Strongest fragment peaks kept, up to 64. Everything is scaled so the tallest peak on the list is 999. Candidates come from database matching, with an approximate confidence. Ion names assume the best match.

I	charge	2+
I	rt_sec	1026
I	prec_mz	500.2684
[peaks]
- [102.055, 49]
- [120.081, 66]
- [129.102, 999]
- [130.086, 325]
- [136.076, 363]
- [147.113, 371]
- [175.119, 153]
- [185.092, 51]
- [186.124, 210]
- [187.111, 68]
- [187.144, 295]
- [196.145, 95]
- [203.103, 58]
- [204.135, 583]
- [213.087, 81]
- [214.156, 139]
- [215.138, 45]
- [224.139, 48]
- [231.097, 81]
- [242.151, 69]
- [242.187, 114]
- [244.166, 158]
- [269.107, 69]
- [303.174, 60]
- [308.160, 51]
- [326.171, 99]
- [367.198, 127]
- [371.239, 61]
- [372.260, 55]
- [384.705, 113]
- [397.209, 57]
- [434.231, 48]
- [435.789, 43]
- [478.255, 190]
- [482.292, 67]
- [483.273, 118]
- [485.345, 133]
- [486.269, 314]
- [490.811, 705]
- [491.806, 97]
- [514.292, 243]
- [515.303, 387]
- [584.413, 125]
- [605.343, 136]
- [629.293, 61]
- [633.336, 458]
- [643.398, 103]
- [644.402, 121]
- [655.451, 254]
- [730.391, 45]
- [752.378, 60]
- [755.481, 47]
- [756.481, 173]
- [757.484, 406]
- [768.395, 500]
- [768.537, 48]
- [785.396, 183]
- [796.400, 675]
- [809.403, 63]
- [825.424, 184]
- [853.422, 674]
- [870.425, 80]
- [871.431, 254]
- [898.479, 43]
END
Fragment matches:
mz,ion
129.102,y1-H2O
796.400,b6
853.422,b7
204.135,y2
633.336,b5
147.113,y1
136.076,imm Y
130.086,y1-NH3
486.269,b4
187.144,a2
186.124,y2-H2O
825.424,a7
785.396,y6
605.343,a5
367.198,y3
187.111,y2-NH3
120.081,imm F
371.239,b3
629.293,y5
215.138,b2
898.479,y7
Leading candidate: TIRDFYGK, probability 0.99
PTMs: none
Chemical formula: C46H70N12O13
Mass error: +3.7 ppm
Bond coverage: 7 of 7
From protein: DNA topoisomerase (ATP-hydrolyzing) (Celly_2985, F0RCS0)
Protein positions: 278-285
Measured neutral mass: 998.522 Da

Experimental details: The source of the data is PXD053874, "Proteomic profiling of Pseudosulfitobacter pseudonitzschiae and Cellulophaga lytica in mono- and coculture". Species in the dataset: Cellulophaga lytica and Pseudosulfitobacter pseudonitzschiae. Sample details: material: cells from agar colonies; medium: RMAR agar (1.2% agar). Digest: trypsin. Fragmentation was carried out by HCD, with Orbitrap Exploris 480 as the instrument.